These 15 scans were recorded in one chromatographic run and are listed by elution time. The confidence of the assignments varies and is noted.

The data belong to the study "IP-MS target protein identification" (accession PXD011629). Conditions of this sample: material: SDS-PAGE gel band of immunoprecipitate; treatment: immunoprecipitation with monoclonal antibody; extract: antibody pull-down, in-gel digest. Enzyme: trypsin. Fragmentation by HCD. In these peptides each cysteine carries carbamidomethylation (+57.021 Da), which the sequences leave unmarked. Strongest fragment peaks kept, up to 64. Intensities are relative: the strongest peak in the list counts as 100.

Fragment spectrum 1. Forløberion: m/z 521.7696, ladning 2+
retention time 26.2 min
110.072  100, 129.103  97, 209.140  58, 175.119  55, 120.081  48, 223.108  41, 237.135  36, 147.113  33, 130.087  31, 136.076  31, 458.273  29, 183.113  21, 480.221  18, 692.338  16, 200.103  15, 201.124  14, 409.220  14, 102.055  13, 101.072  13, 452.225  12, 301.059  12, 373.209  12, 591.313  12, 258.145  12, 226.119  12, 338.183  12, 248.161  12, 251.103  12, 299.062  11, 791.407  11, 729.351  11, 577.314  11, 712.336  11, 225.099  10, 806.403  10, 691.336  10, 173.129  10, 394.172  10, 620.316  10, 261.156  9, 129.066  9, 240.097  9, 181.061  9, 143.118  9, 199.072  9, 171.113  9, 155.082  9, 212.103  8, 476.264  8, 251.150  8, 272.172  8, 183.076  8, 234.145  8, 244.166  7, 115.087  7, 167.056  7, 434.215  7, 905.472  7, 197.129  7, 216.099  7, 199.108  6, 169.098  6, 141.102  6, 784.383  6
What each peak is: nothing assigned
Rank 1: unidentified

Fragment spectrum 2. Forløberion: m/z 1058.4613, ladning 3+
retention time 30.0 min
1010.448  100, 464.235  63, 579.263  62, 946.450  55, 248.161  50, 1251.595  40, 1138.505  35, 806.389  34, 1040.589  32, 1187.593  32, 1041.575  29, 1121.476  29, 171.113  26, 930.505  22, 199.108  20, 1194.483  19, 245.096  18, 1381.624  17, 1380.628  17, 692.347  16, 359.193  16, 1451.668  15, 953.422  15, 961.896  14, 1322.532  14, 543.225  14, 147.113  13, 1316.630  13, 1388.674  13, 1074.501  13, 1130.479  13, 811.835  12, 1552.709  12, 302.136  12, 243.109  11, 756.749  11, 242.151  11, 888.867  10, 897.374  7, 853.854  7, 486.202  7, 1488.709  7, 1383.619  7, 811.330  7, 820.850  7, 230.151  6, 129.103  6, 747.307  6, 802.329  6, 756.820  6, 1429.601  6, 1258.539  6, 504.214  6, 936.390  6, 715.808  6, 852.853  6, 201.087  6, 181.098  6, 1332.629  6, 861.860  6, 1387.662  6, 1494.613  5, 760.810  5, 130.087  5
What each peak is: {"y1 +K": 147.113, "y2 +T": 248.161, "y4 +SE": 464.235, "y5 +D": 579.263, "y6 +I": 692.347, "y7 +N": 806.389, "y8 +M(+15.99)": 953.422, "y9 +G": 1010.448, "y10 +Q": 1138.505, "y11 +L": 1251.595, "y12 +E": 1380.628, "y13 +A": 1451.668, "y14 +T": 1552.709, "b2 +TP": 199.108, "b8": 936.390, "b10 +EE": 1194.483, "b11 +Q": 1322.532, "b13²⁺ +GN": 747.307, "b14²⁺ +Q": 811.330, "b15²⁺ +T": 861.860, "b16²⁺ +A": 897.374, "b17²⁺ +E": 961.896, "y1-H2O": 129.103, "y1-NH3": 130.087, "y2-H2O": 230.151, "y3-H2O": 359.193, "y9-CH4SO": 946.450, "y10-CH4SO": 1074.501, "y10-NH3": 1121.476, "y11-CH4SO": 1187.593, "y12-CH4SO": 1316.630, "y13-CH4SO": 1387.662, "y14-CH4SO": 1488.709, "b2-H2O": 181.098, "b14-H2O²⁺": 802.329, "b15-H2O²⁺": 852.853, "b16-NH3²⁺": 888.867, "a2": 171.113, "internal AE": 201.087, "internal LQ": 242.151, "internal NQ": 243.109, "internal TAE": 302.136, "b14²⁺ M+1": 811.835, "y12 M+1": 1381.624}
Rank 1: TPMSAEM(+31.99)REEQGNQTAELQGM(+15.99)NIDSETK - 50%; or TPM(+31.99)SAEMREEQGNQTAELQGM(+15.99)NIDSETK - 35%

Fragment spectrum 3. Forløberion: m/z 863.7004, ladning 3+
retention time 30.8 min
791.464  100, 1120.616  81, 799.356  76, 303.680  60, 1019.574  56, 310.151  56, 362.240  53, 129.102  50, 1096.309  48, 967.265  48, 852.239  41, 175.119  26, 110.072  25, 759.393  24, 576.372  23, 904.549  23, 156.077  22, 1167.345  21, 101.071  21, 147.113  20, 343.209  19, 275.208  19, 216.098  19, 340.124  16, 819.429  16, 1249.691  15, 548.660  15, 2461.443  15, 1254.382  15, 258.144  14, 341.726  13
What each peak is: {"y1 +K": 147.113, "y2 +K": 275.208, "y3 +S": 362.240, "y5 +TI": 576.372, "y7 +SQ": 791.464, "y8 +L": 904.549, "y9 +D": 1019.574, "y10 +T": 1120.616, "b3 +DSH": 340.124, "b7": 852.239, "b8 +D": 967.265, "b9 +E": 1096.309, "b9²⁺": 548.660, "b10 +A": 1167.345, "b11 +S": 1254.382, "y1-H2O": 129.102, "internal SQ": 216.098, "immonium Q": 101.071, "immonium H": 110.072}
Rank 1: DSHS(+79.97)SEEDEASSQTDLSQTISKK - 55%; or DSHSS(+79.97)EEDEASSQTDLSQTISKK - 40%

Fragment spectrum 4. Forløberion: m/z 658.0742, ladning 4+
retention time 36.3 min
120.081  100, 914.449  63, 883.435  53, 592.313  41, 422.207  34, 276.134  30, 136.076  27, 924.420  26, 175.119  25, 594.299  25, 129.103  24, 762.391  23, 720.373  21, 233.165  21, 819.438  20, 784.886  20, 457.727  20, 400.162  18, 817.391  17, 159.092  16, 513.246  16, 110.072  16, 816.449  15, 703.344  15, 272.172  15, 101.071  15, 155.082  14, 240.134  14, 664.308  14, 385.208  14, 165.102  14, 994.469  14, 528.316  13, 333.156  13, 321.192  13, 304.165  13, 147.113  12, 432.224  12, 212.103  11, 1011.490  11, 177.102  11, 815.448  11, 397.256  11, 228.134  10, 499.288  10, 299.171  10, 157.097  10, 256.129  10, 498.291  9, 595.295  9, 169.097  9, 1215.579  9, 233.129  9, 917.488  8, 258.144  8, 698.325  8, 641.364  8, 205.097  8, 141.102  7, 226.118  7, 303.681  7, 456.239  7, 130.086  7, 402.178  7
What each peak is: {"y1 +R": 175.119, "y7": 817.391, "y8 +P": 914.449, "y8²⁺": 457.727, "b6": 594.299, "b8 +PA": 762.391, "y9-NH3²⁺": 513.246, "b17-H2O²⁺": 784.886, "internal APG": 226.118, "internal APA": 240.134, "internal PGT": 256.129, "internal TYH": 402.178, "immonium Q": 101.071, "immonium H": 110.072, "immonium Y": 136.076, "immonium W": 159.092}
Rank 1: TLHGNAPAPGTPAASGWQPPTYHSGR at M+1 - 60%

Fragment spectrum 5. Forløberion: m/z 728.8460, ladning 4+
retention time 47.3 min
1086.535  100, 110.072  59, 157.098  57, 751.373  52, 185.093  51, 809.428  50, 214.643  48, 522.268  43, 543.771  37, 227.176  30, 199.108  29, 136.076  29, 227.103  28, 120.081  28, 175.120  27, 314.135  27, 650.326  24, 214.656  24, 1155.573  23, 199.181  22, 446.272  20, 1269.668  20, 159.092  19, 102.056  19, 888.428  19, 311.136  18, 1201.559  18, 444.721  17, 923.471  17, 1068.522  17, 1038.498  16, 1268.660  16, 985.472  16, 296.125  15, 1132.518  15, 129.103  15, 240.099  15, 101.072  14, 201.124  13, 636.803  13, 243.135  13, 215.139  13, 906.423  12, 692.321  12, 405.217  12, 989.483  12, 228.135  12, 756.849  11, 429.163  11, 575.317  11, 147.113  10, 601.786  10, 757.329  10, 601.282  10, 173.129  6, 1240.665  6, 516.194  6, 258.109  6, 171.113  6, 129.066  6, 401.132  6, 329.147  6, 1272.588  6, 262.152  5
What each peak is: {"y1 +R": 175.120, "y4 +PSY": 522.268, "y5 +Q": 650.326, "y6 +T": 751.373, "y7 +H": 888.428, "y7²⁺": 444.721, "y8 +T": 989.483, "y9 +P": 1086.535, "y9²⁺": 543.771, "y19²⁺": 1155.573, "b2 +SP": 185.093, "b3 +E": 314.135, "b5 +SD": 516.194, "y9-H2O": 1068.522, "b3-H2O": 296.125, "a2": 157.098, "internal PT-CO": 171.113, "internal SI-CO": 173.129, "internal PT": 199.108, "internal LI-CO": 199.181, "internal SI": 201.124, "internal PE": 227.103, "internal LI": 227.176, "internal NL": 228.135, "internal PESD": 429.163, "immonium Q": 101.072, "immonium E": 102.056, "immonium H": 110.072, "immonium F": 120.081, "immonium Y": 136.076, "immonium W": 159.092}
Rank 1: SPESDSIQWFHN(+0.98)GNLIPTHTQPSYR - 70%; or SPESDSIQWFHNGN(+0.98)LIPTHTQPSYR - 15%

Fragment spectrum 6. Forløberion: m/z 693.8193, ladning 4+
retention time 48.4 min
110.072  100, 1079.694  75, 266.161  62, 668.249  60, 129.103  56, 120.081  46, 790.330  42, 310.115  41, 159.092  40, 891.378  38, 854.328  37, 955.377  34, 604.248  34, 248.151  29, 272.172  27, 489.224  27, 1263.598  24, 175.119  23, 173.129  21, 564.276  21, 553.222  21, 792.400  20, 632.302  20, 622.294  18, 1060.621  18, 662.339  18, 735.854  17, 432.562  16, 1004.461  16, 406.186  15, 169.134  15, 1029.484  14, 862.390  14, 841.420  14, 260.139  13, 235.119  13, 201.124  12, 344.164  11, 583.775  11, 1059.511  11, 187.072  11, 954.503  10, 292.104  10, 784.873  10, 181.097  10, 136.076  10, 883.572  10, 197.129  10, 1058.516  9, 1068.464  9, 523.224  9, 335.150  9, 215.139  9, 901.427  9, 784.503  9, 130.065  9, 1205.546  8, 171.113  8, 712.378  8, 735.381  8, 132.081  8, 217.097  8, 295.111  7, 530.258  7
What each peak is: {"y1 +R": 175.119, "y2 +C": 335.150, "y3 +A": 406.186, "y4 +M(+15.99)": 553.222, "y5 +D": 668.249, "y6 +W": 854.328, "y7 +T": 955.377, "y8 +L": 1068.464, "b2 +HK": 266.161, "b12²⁺": 735.854, "y4-CH4SO": 489.224, "y5-CH4SO": 604.248, "y6-CH4SO": 790.330, "y7-CH4SO": 891.378, "y8-CH4SO": 1004.461, "b2-H2O": 248.151, "immonium H": 110.072, "immonium F": 120.081, "immonium W": 159.092}
Rank 1: HKPFVSHFMPVM(+31.99)FSLTWDM(+15.99)ACR - 45%; or HKPFVSHFM(+31.99)PVMFSLTWDM(+15.99)ACR - 40%

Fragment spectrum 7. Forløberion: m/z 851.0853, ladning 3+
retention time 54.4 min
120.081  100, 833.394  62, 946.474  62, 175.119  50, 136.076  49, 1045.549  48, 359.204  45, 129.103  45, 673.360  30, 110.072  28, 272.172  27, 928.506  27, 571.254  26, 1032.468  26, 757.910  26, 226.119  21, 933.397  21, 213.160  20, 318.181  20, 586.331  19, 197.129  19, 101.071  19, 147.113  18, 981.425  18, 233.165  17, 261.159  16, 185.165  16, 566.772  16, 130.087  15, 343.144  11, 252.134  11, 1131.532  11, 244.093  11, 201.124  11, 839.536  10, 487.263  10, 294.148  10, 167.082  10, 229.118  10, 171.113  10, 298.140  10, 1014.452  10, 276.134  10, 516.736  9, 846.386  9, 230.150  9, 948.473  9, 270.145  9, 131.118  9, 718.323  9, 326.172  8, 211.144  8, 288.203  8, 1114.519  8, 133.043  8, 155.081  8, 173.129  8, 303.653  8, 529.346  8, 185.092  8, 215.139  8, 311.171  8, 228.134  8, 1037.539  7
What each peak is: {"y1 +R": 175.119, "y2 +P": 272.172, "y3 +S": 359.204, "y4 +Q": 487.263, "y5 +V": 586.331, "y6 +S": 673.360, "y7 +C": 833.394, "y8 +L": 946.474, "y9 +V": 1045.549, "b9": 933.397, "b10 +V": 1032.468, "b11 +V": 1131.532, "b10-H2O": 1014.452, "b11-NH3": 1114.519, "a1": 101.071, "internal ADG": 244.093, "immonium C(cam)": 133.043}
Rank 1: QLADGSM(+15.99)DVVVCTLVLCSVQSPR at M+1 - 99%

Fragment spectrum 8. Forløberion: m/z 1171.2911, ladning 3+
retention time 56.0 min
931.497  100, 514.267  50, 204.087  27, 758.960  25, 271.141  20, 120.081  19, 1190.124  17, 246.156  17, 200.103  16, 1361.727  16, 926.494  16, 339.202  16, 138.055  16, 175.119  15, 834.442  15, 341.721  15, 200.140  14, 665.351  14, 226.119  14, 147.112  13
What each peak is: {"y1 +R": 175.119, "y2 +A": 246.156, "y8": 834.442, "y9 +P": 931.497, "y24²⁺": 1190.124, "b2 +QA": 200.103, "b3 +A": 271.141, "b5-NH3": 514.267, "immonium F": 120.081}
Rank 1: QAALFFLNNISLDGRPPSLGPGGEKPPPPPAEAR at M+1 - 60%

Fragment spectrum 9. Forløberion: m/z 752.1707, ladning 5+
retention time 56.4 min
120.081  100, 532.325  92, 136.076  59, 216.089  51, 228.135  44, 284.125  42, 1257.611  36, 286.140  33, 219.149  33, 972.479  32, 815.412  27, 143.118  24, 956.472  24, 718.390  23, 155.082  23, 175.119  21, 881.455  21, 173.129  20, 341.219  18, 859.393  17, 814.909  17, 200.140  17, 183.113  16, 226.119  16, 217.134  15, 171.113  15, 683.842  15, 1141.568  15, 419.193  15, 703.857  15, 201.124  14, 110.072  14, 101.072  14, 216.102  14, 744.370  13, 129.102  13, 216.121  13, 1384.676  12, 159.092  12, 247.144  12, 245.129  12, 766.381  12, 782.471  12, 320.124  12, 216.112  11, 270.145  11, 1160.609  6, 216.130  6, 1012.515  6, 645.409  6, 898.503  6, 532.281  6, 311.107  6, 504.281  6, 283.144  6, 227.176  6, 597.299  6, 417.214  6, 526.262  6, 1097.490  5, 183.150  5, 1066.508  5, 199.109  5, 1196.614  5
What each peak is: {"y1 +R": 175.119, "y4 +PFL": 532.325, "y5 +I": 645.409, "y6 +H": 782.471, "y8 +DD": 1012.515, "y9 +E": 1141.568, "y12 +GSV": 1384.676, "y13²⁺ +F": 766.381, "y14²⁺ +P": 814.909, "y17²⁺ +PGE": 956.472, "b2 +LN": 228.135, "b3 +L": 341.219, "b10": 1160.609, "b12²⁺ +VM(+15.99)": 703.857, "y12-H2O²⁺": 683.842, "a2": 200.140, "internal PG": 155.082, "internal PF-CO": 217.134, "internal PQ": 226.119, "internal LL": 227.176, "internal PF": 245.129, "internal PGE": 284.125, "internal M(+15.99)Y": 311.107, "immonium Q": 101.072, "immonium H": 110.072, "immonium F": 120.081, "immonium Y": 136.076, "y14²⁺ M+1": 815.412}
Rank 1: LNLLQSHPQEVM(+15.99)YFQPGEPFGSVEDDHIPFLR at M+1 - 90%

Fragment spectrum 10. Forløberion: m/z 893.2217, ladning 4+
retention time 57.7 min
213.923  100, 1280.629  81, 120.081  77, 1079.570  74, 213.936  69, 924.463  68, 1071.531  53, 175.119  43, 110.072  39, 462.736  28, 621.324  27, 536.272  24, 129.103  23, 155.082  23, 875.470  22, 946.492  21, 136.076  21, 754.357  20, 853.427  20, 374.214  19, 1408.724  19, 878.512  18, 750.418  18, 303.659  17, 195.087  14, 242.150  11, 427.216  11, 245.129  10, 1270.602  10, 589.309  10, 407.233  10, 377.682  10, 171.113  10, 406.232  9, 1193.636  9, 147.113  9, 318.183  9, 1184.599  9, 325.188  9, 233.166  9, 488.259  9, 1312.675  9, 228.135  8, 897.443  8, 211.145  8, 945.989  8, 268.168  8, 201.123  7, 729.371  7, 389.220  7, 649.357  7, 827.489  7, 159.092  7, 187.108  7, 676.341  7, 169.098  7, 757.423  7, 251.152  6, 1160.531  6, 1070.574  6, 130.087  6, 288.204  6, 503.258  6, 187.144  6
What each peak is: {"y1 +R": 175.119, "y3 +AQ": 374.214, "y4 +E": 503.258, "y10": 1280.629, "y11 +K": 1408.724, "y16²⁺": 945.989, "y19²⁺ +PGI": 1079.570, "b2 +HI": 251.152, "b6": 754.357, "b6²⁺": 377.682, "b7 +V": 853.427, "b7²⁺": 427.216, "b8 +A": 924.463, "b8²⁺": 462.736, "b9 +F": 1071.531, "b9²⁺": 536.272, "b11²⁺ +IG": 621.324, "b12 +A": 1312.675, "y19-H2O²⁺": 1070.574, "b5-H2O": 589.309, "internal PG": 155.082, "internal VA": 171.113, "internal SL": 201.123, "internal GAV": 228.135, "internal LQ": 242.150, "internal PF": 245.129, "internal AVP": 268.168, "internal VAF": 318.183, "internal GAVP": 325.188, "internal AFIG": 389.220, "immonium H": 110.072, "immonium F": 120.081, "immonium Y": 136.076, "y16²⁺ M+1": 946.492}
Rank 1: HIVEQM(+15.99)VAFIGAVPGIGPSLQKPFQEYLEAQR at M+1 - 99%

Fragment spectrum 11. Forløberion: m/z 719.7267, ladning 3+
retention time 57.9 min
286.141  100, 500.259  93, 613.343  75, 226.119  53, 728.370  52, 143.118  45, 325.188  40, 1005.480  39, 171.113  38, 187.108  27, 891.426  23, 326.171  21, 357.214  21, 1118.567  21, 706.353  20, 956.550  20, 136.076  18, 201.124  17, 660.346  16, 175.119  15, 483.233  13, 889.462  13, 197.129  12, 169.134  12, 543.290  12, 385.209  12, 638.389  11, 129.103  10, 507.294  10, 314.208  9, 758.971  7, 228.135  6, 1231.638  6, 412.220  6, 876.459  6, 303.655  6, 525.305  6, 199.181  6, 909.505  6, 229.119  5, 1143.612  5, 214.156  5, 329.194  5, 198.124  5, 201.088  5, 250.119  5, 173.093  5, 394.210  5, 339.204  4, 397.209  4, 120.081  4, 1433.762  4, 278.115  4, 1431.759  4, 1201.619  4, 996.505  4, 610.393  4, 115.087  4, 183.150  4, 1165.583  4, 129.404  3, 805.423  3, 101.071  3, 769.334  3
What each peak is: {"y1 +R": 175.119, "y3 +PG": 329.194, "y5 +S(+27.99)V": 543.290, "y6 +Y": 706.353, "y7 +V": 805.423, "y8 +A": 876.459, "y11 +PVE": 1201.619, "b2 +DL": 229.119, "b8": 956.550, "y7-H2O²⁺": 394.210, "a2": 201.124, "immonium F": 120.081, "immonium Y": 136.076}
Rank 1: DLEKPFLLPVEAVYS(+27.99)VPGR - 70%

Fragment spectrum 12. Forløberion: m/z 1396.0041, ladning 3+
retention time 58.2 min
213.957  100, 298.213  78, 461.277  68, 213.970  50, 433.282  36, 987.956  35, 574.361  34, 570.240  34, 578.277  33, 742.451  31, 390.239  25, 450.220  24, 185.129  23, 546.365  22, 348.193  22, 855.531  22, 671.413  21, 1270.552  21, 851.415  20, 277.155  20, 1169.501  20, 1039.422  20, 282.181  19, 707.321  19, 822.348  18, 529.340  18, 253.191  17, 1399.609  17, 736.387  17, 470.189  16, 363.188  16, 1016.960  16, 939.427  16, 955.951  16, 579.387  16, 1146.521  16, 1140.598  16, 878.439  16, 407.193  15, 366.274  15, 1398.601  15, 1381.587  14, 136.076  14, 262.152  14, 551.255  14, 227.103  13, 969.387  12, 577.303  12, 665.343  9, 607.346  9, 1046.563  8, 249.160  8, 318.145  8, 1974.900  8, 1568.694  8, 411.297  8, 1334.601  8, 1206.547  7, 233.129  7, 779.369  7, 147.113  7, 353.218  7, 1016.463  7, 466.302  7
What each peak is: {"y1 +K": 147.113, "y3 +SE": 363.188, "y4 +S": 450.220, "y6 +GA": 578.277, "y7 +E": 707.321, "y8 +D": 822.348, "y9 +M(+15.99)": 969.387, "y11 +SL": 1169.501, "y12 +T": 1270.552, "y13 +Q": 1398.601, "y18²⁺": 939.427, "y19 +P": 1974.900, "y19²⁺": 987.956, "y20²⁺ +G": 1016.463, "y22²⁺ +PY": 1146.521, "b2 +AL": 185.129, "b3 +L": 298.213, "b4 +Y": 461.277, "b5 +L": 574.361, "b6 +P": 671.413, "b8 +IA": 855.531, "y12-CH4SO": 1206.547, "y13-CH4SO": 1334.601, "y13-NH3": 1381.587, "y19-CH4SO²⁺": 955.951, "a4": 433.282, "a5": 546.365, "internal PE": 227.103, "internal LY-CO": 249.160, "internal LY": 277.155, "internal PIA": 282.181, "internal PYG": 318.145, "internal LLY": 390.239, "internal PPPD": 407.193, "internal PEEN": 470.189, "internal PEVED": 570.240, "internal PPPDAV": 577.303, "internal PIAPEV": 607.346, "immonium Y": 136.076, "y20²⁺ M+1": 1016.960, "y13 M+1": 1399.609}
Rank 1: ALLYLPIAPEVEDPEENPYGPPPDAVQTSLM(+15.99)DEGASSEK at M+1 - 98%

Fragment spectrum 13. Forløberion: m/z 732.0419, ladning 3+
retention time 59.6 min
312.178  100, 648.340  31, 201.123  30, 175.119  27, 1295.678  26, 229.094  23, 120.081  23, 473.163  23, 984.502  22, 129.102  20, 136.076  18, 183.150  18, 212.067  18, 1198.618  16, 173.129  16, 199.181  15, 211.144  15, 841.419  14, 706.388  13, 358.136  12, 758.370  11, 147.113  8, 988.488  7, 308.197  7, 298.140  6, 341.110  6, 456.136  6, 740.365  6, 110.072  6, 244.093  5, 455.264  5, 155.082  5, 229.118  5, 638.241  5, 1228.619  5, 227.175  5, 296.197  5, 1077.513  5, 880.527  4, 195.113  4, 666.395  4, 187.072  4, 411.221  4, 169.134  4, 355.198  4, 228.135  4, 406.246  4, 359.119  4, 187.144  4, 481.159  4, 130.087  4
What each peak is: {"y1 +R": 175.119, "y2 +H": 312.178, "y6": 740.365, "y7 +T": 841.419, "y8 +F": 988.488, "y10 +PL": 1198.618, "y11 +P": 1295.678, "y11²⁺": 648.340, "b2 +NN": 229.094, "b3 +E": 358.136, "b4 +D": 473.163, "b2-NH3": 212.067, "b3-NH3": 341.110, "b4-NH3": 456.136, "internal IS-CO": 173.129, "internal IP-CO": 183.150, "internal PP": 195.113, "internal II-CO": 199.181, "internal IS": 201.123, "internal IP": 211.144, "internal II": 227.175, "internal DI": 229.118, "internal NE": 244.093, "internal IPP": 308.197, "internal NED": 359.119, "internal PPLF": 455.264, "immonium H": 110.072, "immonium F": 120.081}
Rank 1: NNEDISIIPPLFTVS(+27.99)VDHR - 80%

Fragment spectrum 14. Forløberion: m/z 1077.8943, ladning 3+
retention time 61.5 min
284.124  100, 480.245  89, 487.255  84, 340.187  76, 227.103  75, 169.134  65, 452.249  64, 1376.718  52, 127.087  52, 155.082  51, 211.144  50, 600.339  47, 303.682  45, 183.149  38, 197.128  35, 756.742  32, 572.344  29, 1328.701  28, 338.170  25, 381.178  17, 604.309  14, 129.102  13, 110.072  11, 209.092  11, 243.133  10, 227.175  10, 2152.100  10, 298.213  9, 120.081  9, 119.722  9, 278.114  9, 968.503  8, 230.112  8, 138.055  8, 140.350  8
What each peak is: {"y5": 604.309, "y20": 2152.100, "b2 +GP": 155.082, "b3 +E": 284.124, "b4 +P": 381.178, "b5 +V": 480.245, "a2": 127.087, "a5": 452.249, "internal PLE": 340.187, "internal PLEF": 487.255, "internal PLEFI": 600.339, "immonium H": 110.072, "immonium F": 120.081}
Rank 1: GPEPVPLEFIPAQGLLGRPGELCAQHFTLS at M+1 - 60%

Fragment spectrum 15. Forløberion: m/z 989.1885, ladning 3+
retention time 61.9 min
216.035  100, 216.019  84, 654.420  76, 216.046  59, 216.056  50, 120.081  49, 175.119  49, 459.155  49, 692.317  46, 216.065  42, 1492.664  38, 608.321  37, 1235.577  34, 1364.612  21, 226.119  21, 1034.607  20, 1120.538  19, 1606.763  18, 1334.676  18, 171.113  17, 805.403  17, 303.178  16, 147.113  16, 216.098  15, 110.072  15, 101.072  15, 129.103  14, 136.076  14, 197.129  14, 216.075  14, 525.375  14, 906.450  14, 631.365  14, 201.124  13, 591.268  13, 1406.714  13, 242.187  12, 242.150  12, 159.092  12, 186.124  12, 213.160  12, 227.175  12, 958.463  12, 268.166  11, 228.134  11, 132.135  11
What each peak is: {"y1 +R": 175.119, "y3 +GA": 303.178, "y5 +CQ": 591.268, "y6 +T": 692.317, "y7 +L": 805.403, "y8 +T": 906.450, "y10 +S(+27.99)V": 1120.538, "y11 +D": 1235.577, "y12 +E": 1364.612, "y13 +Q": 1492.664, "b2 +AV": 171.113, "b5 +LKL": 525.375, "b6 +E": 654.420, "b9 +PPW": 1034.607, "b11²⁺ +IN": 631.365, "internal PPWIN": 608.321, "immonium Q": 101.072, "immonium W": 159.092}
Rank 1: AVLKLEPPWINVLQEDS(+27.99)VTLTCQGAR - 85%